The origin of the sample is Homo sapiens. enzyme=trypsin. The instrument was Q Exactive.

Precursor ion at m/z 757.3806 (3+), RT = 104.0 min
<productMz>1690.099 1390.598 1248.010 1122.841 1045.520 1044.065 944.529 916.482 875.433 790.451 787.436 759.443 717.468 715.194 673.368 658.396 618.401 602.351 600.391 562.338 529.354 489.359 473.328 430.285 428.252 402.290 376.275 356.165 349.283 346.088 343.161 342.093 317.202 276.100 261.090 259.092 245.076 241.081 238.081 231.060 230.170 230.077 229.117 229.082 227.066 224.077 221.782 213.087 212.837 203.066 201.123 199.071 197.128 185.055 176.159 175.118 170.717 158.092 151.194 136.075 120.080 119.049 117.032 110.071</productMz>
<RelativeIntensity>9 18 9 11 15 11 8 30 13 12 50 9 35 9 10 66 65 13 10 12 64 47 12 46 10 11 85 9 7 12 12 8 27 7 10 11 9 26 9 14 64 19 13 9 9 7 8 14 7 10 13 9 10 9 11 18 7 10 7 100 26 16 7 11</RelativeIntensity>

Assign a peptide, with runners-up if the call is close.
(+229.16)-SIVEEEEDDDYVELK(+229.16) [near certain]

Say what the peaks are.
376.275: y1
489.359: y2
618.401: y3
717.468: y4
317.202: b1
430.285: b2
529.354: b3
658.396: b4
787.436: b5
916.482: b6
1045.520: b7
1390.598: b10
600.391: y3-H2O
402.290: a2
759.443: a5
201.123: int VE-CO
203.066: int DD-CO
227.066: int ED-H2O
229.117: int VE
231.060: int DD
241.081: int EE-H2O
245.076: int ED
259.092: int EE
346.088: int DDD
136.075: immonium Y
230.170: whole tag

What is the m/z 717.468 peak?
The ion y4 gives the peak at m/z 717.468; it corresponds to the last 4 residues (VELK), charge 1+.

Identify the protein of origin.
Lipopolysaccharide-responsive and beige-like anchor protein (LRBA, P50851), residues 1100 to 1114.

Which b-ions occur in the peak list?
b1, b2, b3, b4, b5, b6, b7 and b10.

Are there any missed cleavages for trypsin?
None.